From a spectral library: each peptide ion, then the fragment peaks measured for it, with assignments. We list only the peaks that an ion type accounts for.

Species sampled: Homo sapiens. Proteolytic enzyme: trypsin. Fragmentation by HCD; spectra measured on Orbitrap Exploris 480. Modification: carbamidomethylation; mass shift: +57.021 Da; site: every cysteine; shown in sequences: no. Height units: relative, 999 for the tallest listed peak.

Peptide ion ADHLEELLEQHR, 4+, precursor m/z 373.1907
175.119=627 (y1)
215.139=382 (LE-CO internal)
225.097=92 (DH-CO internal)
243.134=199 (LE internal)
251.150=93 (HL internal)
253.092=421 (DH internal)
295.151=65 (y2-NH3)
306.119=161 (b3-H2O)
312.177=280 (y2)
324.129=454 (b3)
362.181=95 (HLE-H2O internal)
366.174=230 (DHL internal)
380.193=134 (HLE internal)
409.218=70 (a4)
422.223=61 (y3-H2O)
423.211=129 (y3-NH3)
437.214=112 (b4)
440.235=740 (y3)
495.217=111 (DHLE internal)
509.233=55 (HLEE internal)
551.267=173 (y4-H2O)
552.250=141 (y4-NH3)
566.250=160 (b5)
569.278=999 (y4)
682.360=421 (y5)
695.299=106 (b6)
795.449=60 (y6)
Reliability: firm, 99%

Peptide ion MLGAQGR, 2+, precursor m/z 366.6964
158.092=94 (y1-NH3)
175.118=343 (y1)
217.136=825 (a2)
245.131=68 (b2)
257.123=32 (GAQ internal)
302.147=30 (b3)
343.168=47 (y3-NH3)
360.198=69 (y3)
431.233=70 (y4)
488.255=999 (y5)
601.334=418 (y6)
Reliability: firm, 98%